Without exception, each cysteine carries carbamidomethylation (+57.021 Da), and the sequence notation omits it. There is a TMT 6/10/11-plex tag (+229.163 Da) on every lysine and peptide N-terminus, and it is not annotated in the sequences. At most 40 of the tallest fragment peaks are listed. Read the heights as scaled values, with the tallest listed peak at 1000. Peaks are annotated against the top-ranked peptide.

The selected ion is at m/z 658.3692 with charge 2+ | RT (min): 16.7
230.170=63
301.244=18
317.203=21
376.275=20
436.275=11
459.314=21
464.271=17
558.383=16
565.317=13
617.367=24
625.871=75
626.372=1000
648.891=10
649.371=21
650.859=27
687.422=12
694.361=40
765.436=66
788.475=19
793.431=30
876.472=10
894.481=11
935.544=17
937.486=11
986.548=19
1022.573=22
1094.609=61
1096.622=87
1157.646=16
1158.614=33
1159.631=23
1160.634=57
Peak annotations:
y1: 376.275
b1: 317.203
b2: 464.271
b3: 565.317
b4: 694.361
b5: 793.431
y2-CH4SO: 459.314
y3-CH4SO: 558.383
y4-CH4SO: 687.422
y5-CH4SO: 788.475
y6-CH4SO: 935.544
b6-CH4SO: 876.472
a2: 436.275
a5: 765.436
p-CH4SO 2+: 626.372
p-H2O 2+: 649.371
intact tag: 230.170
Proposed sequence: SFTEVM(ox)K (probable)
Modifications: oxidation on M6 | Calculated mass: 1314.7259 Da | Backbone bonds with an ion: 6 of 6 | Source protein: Uncharacterized protein (CHLRE_17g721250v5, A0A2K3CQB1) | Residues whose order the peaks leave open: none

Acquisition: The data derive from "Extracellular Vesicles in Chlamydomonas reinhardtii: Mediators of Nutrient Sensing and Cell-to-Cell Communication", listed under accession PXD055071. The sample derives from Chlamydomonas reinhardtii. Recorded for this sample: material: extracellular vesicles from culture medium. The digest was prepared with trypsin. Spectra from Orbitrap Fusion, fragmentation method HCD.